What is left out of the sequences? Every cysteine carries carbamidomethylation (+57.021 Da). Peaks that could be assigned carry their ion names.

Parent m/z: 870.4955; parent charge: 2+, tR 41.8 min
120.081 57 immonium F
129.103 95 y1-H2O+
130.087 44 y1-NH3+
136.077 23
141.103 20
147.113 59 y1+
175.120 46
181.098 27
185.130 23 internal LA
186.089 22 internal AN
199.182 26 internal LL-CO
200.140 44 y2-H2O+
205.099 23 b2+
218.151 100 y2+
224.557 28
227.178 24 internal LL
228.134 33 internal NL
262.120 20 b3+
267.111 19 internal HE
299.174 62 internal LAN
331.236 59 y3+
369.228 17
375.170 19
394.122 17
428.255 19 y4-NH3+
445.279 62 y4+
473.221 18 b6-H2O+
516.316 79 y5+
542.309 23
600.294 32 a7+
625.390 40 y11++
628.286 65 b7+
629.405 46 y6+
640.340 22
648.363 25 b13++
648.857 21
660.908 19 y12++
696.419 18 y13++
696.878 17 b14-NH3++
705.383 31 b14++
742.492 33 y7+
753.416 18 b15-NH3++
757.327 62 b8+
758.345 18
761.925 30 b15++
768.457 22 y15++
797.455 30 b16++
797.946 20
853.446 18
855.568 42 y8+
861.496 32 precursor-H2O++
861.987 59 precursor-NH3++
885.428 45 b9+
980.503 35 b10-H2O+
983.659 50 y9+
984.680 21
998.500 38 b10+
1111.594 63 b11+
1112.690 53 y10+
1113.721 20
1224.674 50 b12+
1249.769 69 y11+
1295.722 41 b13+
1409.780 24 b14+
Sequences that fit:
1) FGGSAAHEKLLLANLAK: firm
Elemental formula: C79H130N22O22 | Share of listed intensity explained: 85% | Source protein: Large ribosomal subunit protein bL17 (rplQ, A0ABY6IA28) | Observed mass: 1738.976 Da | Order taken from the database: F1-G2

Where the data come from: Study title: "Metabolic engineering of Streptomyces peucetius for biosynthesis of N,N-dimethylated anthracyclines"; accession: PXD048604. Species sampled: Streptomyces peucetius subsp. caesius. The enzyme used for digestion was trypsin. Precursors were fragmented using HCD; instrument: Q Exactive HF.